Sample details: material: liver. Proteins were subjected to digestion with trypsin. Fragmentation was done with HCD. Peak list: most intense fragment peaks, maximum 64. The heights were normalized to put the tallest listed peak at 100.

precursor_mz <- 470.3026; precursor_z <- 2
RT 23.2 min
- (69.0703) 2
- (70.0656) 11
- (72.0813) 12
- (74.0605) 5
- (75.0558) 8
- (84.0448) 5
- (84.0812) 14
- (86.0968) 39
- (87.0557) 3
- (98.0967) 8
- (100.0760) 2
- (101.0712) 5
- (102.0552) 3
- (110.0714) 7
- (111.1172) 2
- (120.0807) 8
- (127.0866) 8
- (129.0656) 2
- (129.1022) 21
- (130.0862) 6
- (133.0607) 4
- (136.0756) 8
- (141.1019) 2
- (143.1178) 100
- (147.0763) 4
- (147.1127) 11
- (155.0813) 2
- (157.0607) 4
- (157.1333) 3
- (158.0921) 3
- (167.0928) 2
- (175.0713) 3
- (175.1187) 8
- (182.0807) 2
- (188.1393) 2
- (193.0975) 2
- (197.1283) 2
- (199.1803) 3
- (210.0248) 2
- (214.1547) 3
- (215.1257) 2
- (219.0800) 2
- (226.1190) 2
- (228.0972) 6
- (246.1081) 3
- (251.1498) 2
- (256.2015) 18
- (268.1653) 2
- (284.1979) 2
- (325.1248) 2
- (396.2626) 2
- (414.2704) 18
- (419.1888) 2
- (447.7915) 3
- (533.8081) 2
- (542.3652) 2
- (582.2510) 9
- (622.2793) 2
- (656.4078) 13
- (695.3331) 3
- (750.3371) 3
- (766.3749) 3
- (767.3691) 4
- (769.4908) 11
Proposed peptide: [Carbamidomethyl]-LLNKPGLK
Match confidence: tentative, 45%
Other contenders: [Carbamidomethyl]-ILNKPGLK [tentative, 45%]
Neutral mass: 938.591 Da
What each peak is, assuming the first: Imm-P (70.07); Imm-K-NH3 (84.08); Imm-L/I (86.10); Imm-N (87.06); int(PG-CO) (127.09); y1-H2O+ (129.10); y1-NH3+ (130.09); a1+ (143.12); y1+ (147.11); int(PG) (155.08); a2+ (256.20); int(PGL) (268.17); b2+ (284.20); y4-H2O+ (396.26); y4+ (414.27); y5+ (542.37); y6+ (656.41); y7+ (769.49)